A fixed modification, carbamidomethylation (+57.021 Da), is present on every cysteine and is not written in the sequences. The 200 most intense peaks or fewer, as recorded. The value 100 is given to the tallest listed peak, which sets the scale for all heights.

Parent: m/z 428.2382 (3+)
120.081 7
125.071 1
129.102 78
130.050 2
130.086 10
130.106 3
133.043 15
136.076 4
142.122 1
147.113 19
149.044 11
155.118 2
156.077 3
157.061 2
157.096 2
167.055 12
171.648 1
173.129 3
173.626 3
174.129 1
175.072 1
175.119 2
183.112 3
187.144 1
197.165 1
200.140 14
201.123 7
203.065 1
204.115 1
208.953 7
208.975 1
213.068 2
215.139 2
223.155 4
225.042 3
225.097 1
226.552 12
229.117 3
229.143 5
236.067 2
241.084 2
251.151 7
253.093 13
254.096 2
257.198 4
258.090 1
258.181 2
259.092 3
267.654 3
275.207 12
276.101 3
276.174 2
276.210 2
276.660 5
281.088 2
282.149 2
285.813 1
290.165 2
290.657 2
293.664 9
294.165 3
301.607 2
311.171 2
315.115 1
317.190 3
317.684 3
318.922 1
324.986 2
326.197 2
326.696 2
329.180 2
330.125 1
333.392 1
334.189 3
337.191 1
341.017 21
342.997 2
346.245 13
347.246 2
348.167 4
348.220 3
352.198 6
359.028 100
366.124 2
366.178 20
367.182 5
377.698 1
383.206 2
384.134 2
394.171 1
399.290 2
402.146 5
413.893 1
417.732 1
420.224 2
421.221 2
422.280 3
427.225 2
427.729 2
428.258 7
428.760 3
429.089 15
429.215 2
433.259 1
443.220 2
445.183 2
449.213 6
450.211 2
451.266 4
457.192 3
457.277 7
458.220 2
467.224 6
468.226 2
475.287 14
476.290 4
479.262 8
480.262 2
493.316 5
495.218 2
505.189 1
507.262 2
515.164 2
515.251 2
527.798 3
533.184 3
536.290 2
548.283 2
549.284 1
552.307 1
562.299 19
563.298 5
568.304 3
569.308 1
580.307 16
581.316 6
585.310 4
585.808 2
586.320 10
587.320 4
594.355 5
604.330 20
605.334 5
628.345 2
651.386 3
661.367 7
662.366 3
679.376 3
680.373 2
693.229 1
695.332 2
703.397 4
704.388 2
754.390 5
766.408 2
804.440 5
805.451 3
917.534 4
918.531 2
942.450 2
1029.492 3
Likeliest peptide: LDHLTVEEAKK
Conf.: tentative, 50%
Lower-ranked matches: IDHLTVEEAKK (tentative, 50%)
Leucine and isoleucine cannot be told apart here.
Observed mass: 1281.693 Da
Identified fragments (top candidate):
129.102	y1-H2O
604.330	y5
366.178	b3
562.299	b5-H2O
147.113	y1
580.307	b5
475.287	y4
346.245	y3
275.207	y2
586.320	y5-H2O
130.086	y1-NH3
293.664	y5-H2O^2+
479.262	b4
201.123	a2
661.367	b6-H2O
457.277	y4-H2O
467.224	internal DHLT
581.316	b5 13C
352.198	y9^3+
804.440	y7
229.143	y4-H2O^2+
563.298	b5-H2O 13C
605.334	y5 13C
367.182	b3 13C
587.320	y5-H2O 13C
917.534	y8
451.266	a4
703.397	y6
585.310	y10^2+
348.167	b3-H2O
257.198	y2-H2O
476.290	y4 13C
229.117	b2
679.376	b6
130.106	y1-H2O 13C
294.165	y5-H2O^2+ 13C
662.366	b6-H2O 13C
527.798	y9^2+
173.626	y3^2+
805.451	y7 13C
651.386	a6
347.246	y3 13C
276.210	y2 13C
918.531	y8 13C
290.657	b5^2+
468.226	internal DHLT 13C
258.181	y2-NH3
311.171	internal EAK-H2O
585.808	y10^2+ 13C
680.373	b6 13C
480.262	b4 13C
329.180	internal EAK
174.129	y3^2+ 13C

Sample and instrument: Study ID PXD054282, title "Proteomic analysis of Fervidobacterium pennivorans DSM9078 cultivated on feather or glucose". This one is from Fervidobacterium pennivorans DSM 9078. Conditions of this sample: strain: DSM 9078; genome: CP003260. Proteolysis was carried out with trypsin. The data come from Orbitrap Exploris 480.